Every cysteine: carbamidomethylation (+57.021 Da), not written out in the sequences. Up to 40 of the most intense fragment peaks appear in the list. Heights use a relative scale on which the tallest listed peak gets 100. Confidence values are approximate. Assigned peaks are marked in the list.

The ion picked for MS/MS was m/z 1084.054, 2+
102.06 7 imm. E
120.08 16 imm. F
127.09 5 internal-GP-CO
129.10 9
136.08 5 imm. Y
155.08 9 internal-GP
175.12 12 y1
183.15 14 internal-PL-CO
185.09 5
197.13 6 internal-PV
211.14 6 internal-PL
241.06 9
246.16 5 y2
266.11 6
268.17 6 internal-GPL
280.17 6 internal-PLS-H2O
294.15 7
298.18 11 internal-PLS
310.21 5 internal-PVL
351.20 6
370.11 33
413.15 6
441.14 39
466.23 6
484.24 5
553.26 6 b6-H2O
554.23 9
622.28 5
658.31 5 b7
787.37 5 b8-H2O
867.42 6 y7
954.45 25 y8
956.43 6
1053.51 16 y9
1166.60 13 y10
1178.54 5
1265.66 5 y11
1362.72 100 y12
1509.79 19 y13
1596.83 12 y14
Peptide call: SSEGPLSFPVLVSCAYQVAR
Assignment confidence: near certain, 99%
Formula: C96H151N25O30S; Protein: Fibroblast growth factor receptor 4 (FGFR4, P22455); Location: 579-598; Measured neutral mass: 2166.093 Da; Stretches of unproven order: S1-L6, C14-V18

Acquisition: The proteins underwent trypsin digestion. Instrument and fragmentation method: Q Exactive, HCD.